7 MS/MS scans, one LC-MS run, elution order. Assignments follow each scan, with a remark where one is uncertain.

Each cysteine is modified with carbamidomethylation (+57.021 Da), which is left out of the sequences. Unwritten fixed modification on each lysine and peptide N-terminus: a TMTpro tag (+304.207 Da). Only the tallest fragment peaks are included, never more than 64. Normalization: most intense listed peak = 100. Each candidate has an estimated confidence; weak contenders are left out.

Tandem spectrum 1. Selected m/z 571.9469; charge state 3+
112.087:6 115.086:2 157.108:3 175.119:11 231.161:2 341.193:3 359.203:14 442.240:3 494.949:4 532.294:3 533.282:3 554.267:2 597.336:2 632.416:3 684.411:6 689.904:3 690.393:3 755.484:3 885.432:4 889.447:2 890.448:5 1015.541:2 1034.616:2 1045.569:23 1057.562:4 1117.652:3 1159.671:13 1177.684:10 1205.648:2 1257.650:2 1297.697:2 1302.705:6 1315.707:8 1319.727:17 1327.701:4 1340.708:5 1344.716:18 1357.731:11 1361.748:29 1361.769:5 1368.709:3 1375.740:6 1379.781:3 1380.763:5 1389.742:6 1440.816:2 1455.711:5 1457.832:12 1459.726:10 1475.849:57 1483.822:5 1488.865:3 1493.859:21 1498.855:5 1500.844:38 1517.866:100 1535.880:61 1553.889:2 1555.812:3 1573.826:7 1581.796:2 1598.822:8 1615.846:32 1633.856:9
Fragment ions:
m/z 175.119: y1+
m/z 359.203: y3+
m/z 231.161: b1++
m/z 157.108: y1-H2O+
m/z 341.193: y3-H2O+
m/z 442.240: y4-H3PO4+
m/z 684.411: b4-H3PO4+
m/z 1257.650: b8-H3PO4+
m/z 112.087: immonium R-NH3
Sequence: RPGS[+79.9663]VHRT[+79.9663]PSR
Probability correct: 90%
Next best: none
Error: -0.5 ppm; Protein: Muscarinic acetylcholine receptor M1 (Chrm1, P08482)

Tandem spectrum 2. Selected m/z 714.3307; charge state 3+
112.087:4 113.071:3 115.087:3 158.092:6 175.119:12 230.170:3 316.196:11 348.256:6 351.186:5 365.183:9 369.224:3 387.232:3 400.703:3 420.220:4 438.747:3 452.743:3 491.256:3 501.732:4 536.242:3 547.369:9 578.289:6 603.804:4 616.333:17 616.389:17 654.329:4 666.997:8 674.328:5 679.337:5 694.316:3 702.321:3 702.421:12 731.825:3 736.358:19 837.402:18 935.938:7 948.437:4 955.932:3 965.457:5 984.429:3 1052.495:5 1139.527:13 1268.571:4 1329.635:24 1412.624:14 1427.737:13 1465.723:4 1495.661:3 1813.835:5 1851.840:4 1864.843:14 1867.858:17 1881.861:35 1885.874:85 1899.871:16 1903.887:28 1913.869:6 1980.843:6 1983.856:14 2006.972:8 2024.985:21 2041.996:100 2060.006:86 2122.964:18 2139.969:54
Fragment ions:
m/z 175.119: y1+
m/z 420.220: y4+
m/z 491.256: y5+
m/z 578.289: y6+
m/z 679.337: y7+
m/z 736.358: y8+
m/z 837.402: y9+
m/z 965.457: y10+
m/z 1052.495: y11+
m/z 1139.527: y12+
m/z 1268.571: y13+
m/z 1412.624: y15+
m/z 365.183: b3++
m/z 501.732: b6++
m/z 731.825: b11++
m/z 158.092: y1-NH3+
m/z 948.437: y10-NH3+
m/z 1495.661: y16-H2O+
m/z 316.196: b3-H3PO4++
m/z 452.743: b6-H3PO4++
m/z 536.242: b7-H2O++
m/z 603.804: b9-H3PO4++
m/z 654.329: b10-H3PO4++
m/z 694.316: b10-H2O++
m/z 1465.723: b12-H3PO4+
m/z 112.087: immonium R-NH3
Sequence: S[+79.9663]RTGSESSQTGTSATSGR
Probability correct: 60%
Next best: SRT[+79.9663]GSESSQTGTSATSGR (confidence 35%)
The doubt is over which residue is modified.
Protein: Eukaryotic translation initiation factor 4B (Eif4b, Q5RKG9)

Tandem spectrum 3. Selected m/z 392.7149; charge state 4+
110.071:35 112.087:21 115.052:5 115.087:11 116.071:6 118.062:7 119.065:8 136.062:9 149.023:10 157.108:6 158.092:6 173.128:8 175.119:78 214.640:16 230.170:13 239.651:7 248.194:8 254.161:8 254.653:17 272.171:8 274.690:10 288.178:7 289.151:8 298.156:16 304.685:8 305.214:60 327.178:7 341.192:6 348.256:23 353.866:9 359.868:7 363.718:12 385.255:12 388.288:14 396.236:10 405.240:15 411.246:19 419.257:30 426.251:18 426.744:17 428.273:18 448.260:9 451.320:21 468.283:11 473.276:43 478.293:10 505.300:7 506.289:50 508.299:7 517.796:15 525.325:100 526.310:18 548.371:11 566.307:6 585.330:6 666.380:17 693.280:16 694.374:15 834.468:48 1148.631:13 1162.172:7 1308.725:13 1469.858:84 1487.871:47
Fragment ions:
m/z 175.119: y1+
m/z 428.273: y3+
m/z 214.640: y3++
m/z 525.325: y4+
m/z 419.257: b1+
m/z 506.289: b2+
m/z 157.108: y1-H2O+
m/z 158.092: y1-NH3+
m/z 411.246: y3-NH3+
m/z 508.299: y4-NH3+
m/z 254.653: y4-NH3++
m/z 304.685: y5-H3PO4++
m/z 426.251: y7-H3PO4++
m/z 526.310: y9-H3PO4++
m/z 473.276: b6-H3PO4++
m/z 478.293: a2+
m/z 112.087: immonium R-NH3
m/z 305.214: intact tag
Sequence: NSISRT[+79.9663]PPRR
Probability correct: 98%
Next best: none
Error: -0.7 ppm; Protein: Katanin p80 WD40 repeat-containing subunit B1 (Katnb1, A0A0G2JX20)

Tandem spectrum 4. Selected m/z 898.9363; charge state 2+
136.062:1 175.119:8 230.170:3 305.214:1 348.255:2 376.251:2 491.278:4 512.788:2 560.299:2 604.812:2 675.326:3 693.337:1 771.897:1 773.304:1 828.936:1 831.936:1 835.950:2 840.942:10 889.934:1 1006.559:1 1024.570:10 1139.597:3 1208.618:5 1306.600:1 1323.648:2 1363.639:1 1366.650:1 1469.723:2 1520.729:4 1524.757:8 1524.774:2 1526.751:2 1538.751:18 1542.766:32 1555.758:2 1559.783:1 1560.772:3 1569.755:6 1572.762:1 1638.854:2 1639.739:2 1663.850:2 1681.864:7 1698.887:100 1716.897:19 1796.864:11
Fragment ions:
m/z 175.119: y1+
m/z 1024.570: y6+
m/z 512.788: y6++
m/z 1139.597: y7+
m/z 1306.600: y8+
m/z 376.251: b1+
m/z 491.278: b2+
m/z 773.304: b4+
m/z 1006.559: y6-H2O+
m/z 1208.618: y8-H3PO4+
m/z 604.812: y8-H3PO4++
m/z 1323.648: y9-H3PO4+
m/z 560.299: b3-H3PO4+
m/z 675.326: b4-H3PO4+
m/z 1524.774: b9-H3PO4+
m/z 348.255: a1+
m/z 889.934: prec-H2O++
m/z 1796.864: prec+
m/z 305.214: intact tag
Sequence: ADS[+79.9663]DSSQKDR
Probability correct: 99%
Next best: none
Error: -1.0 ppm; Protein: Rho guanine nucleotide exchange factor 2 (Arhgef2, Q5FVC2)

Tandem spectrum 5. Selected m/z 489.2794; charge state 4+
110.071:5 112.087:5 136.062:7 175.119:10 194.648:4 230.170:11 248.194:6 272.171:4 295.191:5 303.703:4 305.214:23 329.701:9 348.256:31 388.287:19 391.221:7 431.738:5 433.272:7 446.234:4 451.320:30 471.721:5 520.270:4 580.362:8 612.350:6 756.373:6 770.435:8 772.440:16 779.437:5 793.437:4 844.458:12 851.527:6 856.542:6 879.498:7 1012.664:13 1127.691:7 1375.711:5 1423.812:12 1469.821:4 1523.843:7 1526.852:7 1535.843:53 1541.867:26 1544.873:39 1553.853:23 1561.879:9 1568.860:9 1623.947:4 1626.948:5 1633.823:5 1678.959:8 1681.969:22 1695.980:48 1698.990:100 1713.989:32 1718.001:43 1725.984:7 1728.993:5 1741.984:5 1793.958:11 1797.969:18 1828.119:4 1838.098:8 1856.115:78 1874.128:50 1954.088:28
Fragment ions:
m/z 451.320: y1+
m/z 580.362: y2+
m/z 1012.664: y3+
m/z 1127.691: y4+
m/z 433.272: b1+
m/z 295.191: b2++
m/z 756.373: b3+
m/z 471.721: b5++
m/z 329.701: b3-H3PO4++
m/z 844.458: b5-H3PO4+
m/z 1954.088: prec+
m/z 112.087: immonium R-NH3
m/z 305.214: intact tag
Sequence: QRS[+79.9663]ADKEK
Probability correct: 90%
Next best: none
Error: +1.0 ppm

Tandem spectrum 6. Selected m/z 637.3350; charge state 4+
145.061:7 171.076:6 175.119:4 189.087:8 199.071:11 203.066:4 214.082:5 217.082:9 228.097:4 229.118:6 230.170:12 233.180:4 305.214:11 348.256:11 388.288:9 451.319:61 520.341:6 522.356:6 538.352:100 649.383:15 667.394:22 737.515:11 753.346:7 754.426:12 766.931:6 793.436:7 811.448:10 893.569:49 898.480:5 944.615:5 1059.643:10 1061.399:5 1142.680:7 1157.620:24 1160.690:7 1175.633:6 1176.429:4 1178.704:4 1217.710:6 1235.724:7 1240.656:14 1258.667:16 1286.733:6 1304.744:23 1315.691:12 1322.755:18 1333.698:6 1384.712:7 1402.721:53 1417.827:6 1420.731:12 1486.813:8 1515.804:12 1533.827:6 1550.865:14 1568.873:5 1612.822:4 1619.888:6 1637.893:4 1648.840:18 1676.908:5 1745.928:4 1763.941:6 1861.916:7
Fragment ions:
m/z 451.319: y1+
m/z 538.352: y2+
m/z 667.394: y3+
m/z 754.426: y4+
m/z 811.448: y5+
m/z 898.480: y6+
m/z 737.515: b1+
m/z 1175.633: b5+
m/z 1333.698: b7+
m/z 1420.731: b8+
m/z 1533.827: b9+
m/z 1648.840: b10+
m/z 520.341: y2-H2O+
m/z 649.383: y3-H2O+
m/z 793.436: y5-H2O+
m/z 893.569: b3-H3PO4+
m/z 1157.620: b5-H2O+
m/z 1178.704: b6-H3PO4+
m/z 1258.667: b6-H2O+
m/z 1235.724: b7-H3PO4+
m/z 1315.691: b7-H2O+
m/z 1322.755: b8-H3PO4+
m/z 1402.721: b8-H2O+
m/z 1515.804: b9-H2O+
m/z 1550.865: b10-H3PO4+
m/z 1637.893: b11-H3PO4+
m/z 1861.916: b13-H2O+
m/z 145.061: internal-GS
m/z 171.076: internal-ST-H2O
m/z 189.087: internal-ST
m/z 199.071: internal-SE-H2O
m/z 203.066: internal-DS
m/z 217.082: internal-SE
m/z 229.118: internal-LD
m/z 305.214: intact tag
Sequence: KSS[+79.9663]PSTGSLDSGSESK
Probability correct: 85%
Next best: KS[+79.9663]SPSTGSLDSGSESK (confidence 10%)
The doubt is over which residue is modified.
Error: +0.6 ppm; Protein: Arf-GAP with coiled-coil, ANK repeat and PH domain-containing protein 2 (Acap2, Q5FVC7)

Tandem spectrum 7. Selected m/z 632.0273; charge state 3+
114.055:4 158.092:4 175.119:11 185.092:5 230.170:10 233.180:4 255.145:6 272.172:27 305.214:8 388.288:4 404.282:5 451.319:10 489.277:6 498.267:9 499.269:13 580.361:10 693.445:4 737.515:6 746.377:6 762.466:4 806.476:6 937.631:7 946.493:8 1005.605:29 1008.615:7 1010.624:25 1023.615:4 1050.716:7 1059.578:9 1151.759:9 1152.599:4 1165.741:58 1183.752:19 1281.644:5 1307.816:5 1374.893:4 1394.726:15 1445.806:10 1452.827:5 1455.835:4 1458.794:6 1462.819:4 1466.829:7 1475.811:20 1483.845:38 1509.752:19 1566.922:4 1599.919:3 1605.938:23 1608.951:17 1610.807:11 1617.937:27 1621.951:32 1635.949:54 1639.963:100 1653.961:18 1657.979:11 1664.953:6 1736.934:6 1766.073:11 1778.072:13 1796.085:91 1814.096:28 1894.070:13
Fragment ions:
m/z 175.119: y1+
m/z 489.277: y4+
m/z 737.515: b1+
m/z 937.631: b3+
m/z 1050.716: b4+
m/z 1151.759: b5+
m/z 158.092: y1-NH3+
m/z 746.377: y7-H3PO4+
m/z 946.493: y9-H3PO4+
m/z 1059.578: y10-H3PO4+
m/z 1307.816: b7-H3PO4+
m/z 1894.070: prec+
m/z 305.214: intact tag
Sequence: KLSLTSS[+79.9663]LNSR
Probability correct: 45%
Next best: KLSLTS[+79.9663]SLNSR (confidence 40%)
The doubt is over which residue is modified.

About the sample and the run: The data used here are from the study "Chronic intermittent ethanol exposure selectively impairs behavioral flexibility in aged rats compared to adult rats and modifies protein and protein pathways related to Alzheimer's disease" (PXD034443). organism=Rattus norvegicus. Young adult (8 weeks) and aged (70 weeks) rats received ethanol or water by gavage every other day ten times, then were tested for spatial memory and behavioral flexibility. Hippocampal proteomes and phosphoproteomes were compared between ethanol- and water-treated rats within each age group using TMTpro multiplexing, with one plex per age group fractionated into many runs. Sample conditions: material: hippocampus; time: aged (70 weeks old at start); extract: phosphopeptide enrichment; tmt mix: ethanol gavage and water gavage rats; fraction: 11. The sample was digested using trypsin. For these measurements the instrument was Q Exactive HF.